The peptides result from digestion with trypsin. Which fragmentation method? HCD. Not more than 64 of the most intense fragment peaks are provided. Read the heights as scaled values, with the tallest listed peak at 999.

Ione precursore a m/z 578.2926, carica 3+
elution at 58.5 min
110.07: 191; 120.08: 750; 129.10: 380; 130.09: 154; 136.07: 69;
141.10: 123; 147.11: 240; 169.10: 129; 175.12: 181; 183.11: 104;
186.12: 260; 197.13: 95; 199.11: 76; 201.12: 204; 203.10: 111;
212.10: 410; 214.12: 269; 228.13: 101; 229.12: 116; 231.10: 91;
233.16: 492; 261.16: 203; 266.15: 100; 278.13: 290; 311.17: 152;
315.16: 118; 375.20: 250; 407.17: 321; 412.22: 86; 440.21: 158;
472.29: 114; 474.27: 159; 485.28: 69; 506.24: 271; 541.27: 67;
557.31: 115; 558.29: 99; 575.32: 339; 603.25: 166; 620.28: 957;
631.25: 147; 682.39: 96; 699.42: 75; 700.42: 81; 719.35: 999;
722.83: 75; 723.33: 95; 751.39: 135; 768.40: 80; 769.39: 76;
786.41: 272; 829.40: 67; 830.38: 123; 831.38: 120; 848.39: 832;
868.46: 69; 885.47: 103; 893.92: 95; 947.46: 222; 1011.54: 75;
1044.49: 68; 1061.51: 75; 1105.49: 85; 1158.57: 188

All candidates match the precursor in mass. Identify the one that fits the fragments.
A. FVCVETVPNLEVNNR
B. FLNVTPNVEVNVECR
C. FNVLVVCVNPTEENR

B
The counts of b and y ions that match are 1 for A, 15 for B and 2 for C.

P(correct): 99%
Matched peaks: 120.08 = immonium F, 175.12 = y1, 183.11 = internal-VT-H2O, 186.12 = internal-NV-CO, 199.11 = internal-TP, 201.12 = internal-VT, 212.10 = internal-PN, 214.12 = internal-NV, 228.13 = internal-LN, 229.12 = internal-VE, 233.16 = a2, 261.16 = b2, 278.13 = y2, 311.17 = internal-PNV, 315.16 = internal-NVT, 375.20 = b3, 407.17 = y3, 412.22 = internal-NVTP, 440.21 = internal-PNVE, 474.27 = b4, 506.24 = y4, 557.31 = b5-H2O, 558.29 = b5-NH3, 575.32 = b5, 603.25 = y5-NH3, 620.28 = y5, 719.35 = y6, 768.40 = b7-H2O, 769.39 = b7-NH3, 786.41 = b7, 830.38 = y7-H2O, 831.38 = y7-NH3, 848.39 = y7, 868.46 = b8-NH3, 947.46 = y8, 1044.49 = y9-NH3, 1061.51 = y9, 1158.57 = y10